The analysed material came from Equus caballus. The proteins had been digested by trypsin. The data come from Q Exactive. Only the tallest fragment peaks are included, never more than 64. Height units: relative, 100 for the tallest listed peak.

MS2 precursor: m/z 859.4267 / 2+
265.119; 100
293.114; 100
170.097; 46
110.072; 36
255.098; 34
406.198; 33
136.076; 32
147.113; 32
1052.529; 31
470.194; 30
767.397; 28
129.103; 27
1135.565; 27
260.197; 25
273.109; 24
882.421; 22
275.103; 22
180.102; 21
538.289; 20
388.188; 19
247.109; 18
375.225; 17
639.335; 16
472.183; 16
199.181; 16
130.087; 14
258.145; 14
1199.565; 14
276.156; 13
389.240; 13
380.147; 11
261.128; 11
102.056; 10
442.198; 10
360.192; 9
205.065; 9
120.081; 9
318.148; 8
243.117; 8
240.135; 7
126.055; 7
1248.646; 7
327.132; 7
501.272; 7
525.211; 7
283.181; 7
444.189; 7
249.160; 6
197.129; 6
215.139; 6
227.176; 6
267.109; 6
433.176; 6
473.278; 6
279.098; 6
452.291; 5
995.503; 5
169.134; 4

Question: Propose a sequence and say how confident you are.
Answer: EYLIM(+15.99)GLDGATYDLK
Confidence in the match: 0.99
Not ruled out: n/a

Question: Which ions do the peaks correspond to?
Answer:
  102.056 a1
  129.103 y1-H2O
  130.087 y1-NH3
  136.076 imm Y
  147.113 y1
  199.181 internal LI-CO
  205.065 internal M(+15.99)G
  227.176 internal LI
  260.197 y2
  261.128 internal IM(+15.99)
  265.119 a2
  275.103 b2-H2O
  279.098 internal YD
  293.114 b2
  318.148 internal IM(+15.99)G
  375.225 y3
  380.147 internal TYD
  388.188 b3-H2O
  406.198 b3
  433.176 internal M(+15.99)GLD
  501.272 b4-H2O
  538.289 y4
  639.335 y5
  767.397 y7
  882.421 y8
  995.503 y9
  1052.529 y10
  1135.565 y11-CH4SO
  1199.565 y11
  1248.646 y12-CH4SO

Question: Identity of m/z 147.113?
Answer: Peak at m/z 147.113, assigned y1: the last residue (K), charge 1+.

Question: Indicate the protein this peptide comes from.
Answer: C4a anaphylatoxin (LOC100059239, A0A9L0R7H5), residues 1682 to 1696.

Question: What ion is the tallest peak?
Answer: The peak at m/z 265.119 is the ion a2, which here means the first 2 residues (EY), charge 1+, minus CO.